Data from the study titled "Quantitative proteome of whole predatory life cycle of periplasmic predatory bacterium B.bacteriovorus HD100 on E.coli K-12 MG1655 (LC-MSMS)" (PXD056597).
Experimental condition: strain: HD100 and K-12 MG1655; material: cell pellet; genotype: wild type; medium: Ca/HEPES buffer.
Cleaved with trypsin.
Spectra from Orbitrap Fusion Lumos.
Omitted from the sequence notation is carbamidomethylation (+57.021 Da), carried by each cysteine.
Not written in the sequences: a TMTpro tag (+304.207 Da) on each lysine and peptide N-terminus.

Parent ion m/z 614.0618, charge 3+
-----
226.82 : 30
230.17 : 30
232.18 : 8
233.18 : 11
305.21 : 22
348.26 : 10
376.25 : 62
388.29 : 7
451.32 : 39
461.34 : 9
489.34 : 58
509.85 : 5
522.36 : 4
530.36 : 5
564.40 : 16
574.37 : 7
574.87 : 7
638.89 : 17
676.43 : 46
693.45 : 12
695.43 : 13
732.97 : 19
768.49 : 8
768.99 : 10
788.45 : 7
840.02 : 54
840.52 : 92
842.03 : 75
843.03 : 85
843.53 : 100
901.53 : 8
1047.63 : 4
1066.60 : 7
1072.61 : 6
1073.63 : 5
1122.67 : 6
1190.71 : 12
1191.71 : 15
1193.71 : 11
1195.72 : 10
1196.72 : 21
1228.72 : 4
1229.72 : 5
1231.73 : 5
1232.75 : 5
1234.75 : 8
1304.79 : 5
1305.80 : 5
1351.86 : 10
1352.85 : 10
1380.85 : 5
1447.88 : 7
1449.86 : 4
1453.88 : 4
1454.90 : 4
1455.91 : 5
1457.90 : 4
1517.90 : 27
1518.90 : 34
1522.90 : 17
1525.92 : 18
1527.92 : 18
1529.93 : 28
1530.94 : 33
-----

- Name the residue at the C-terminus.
  The residue is lysine (K).

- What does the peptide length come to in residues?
  Length: 8 residues.

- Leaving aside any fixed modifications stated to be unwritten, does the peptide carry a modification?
  None to report.

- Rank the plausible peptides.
  1. ALPKEEIK - 99%

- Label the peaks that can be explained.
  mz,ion
376.25,b1+
489.34,b2+
676.43,y6++
451.32,y1+
305.21,tag ion
732.97,y7++
638.89,b6++
564.40,y2+
695.43,b7++
693.45,y3+
348.26,a1+
461.34,a2+
901.53,internal PKEEI
574.87,b5++ iso1
574.37,b5++
788.45,internal PKEE
509.85,b4++

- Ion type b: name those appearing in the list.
  b1, b2, b4, b5, b6 and b7.

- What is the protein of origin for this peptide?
  FecR protein domain-containing protein (Bd2642, Q6MJX4), residues 195 to 202.

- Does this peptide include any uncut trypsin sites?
  1; cleavage was missed after K4.

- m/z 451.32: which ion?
  That peak, m/z 451.32, is y1+: the last residue (K), charge 1+.